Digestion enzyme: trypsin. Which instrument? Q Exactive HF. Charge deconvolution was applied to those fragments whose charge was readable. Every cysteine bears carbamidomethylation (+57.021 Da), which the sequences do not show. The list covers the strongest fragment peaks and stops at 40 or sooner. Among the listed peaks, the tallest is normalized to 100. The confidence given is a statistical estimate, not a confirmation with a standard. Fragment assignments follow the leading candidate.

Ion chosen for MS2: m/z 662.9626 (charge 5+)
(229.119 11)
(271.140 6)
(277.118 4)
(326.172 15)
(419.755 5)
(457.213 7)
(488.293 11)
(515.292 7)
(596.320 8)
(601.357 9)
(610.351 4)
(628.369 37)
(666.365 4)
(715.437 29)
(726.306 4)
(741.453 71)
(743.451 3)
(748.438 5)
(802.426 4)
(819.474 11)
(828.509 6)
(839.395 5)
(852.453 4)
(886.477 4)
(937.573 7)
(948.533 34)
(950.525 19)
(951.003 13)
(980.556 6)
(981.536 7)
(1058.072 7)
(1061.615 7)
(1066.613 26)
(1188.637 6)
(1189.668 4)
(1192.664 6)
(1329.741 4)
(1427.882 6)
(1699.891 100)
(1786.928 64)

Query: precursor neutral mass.
3309.777 Da, obtained as 5 × (m/z − 1.00728).

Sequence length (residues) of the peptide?
It has 29 residues.

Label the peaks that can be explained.
int(VE) = 229.119; int(PVE) = 326.172; b8++ = 419.755; int(PVEM) = 457.213; b5+ = 515.292; y15+++ = 596.320; y5+ = 601.357; b6-H2O+ = 610.351; b6+ = 628.369; b7+ = 741.453; b9+ = 937.573; y8+ = 948.533; y16++ = 950.525; y9+ = 1061.615; b10+ = 1066.613; y10+ = 1192.664; y11+ = 1329.741; y14+ = 1699.891; y15+ = 1786.928

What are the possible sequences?
KGELSIIPVEMTLLSPCLHMLPHLHFGLK
Confidence in the match: firm, 99%

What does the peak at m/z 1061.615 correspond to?
m/z 1061.615 represents y9+, namely the last 9 residues (LPHLHFGLK), charge 1+.

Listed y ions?
y5, y8, y9, y10, y11, y14, y15 and y16.

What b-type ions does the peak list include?
b5, b6, b7, b8, b9 and b10.

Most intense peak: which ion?
m/z 1699.891 = y14+; the last 14 residues (PCLHMLPHLHFGLK), charge 1+.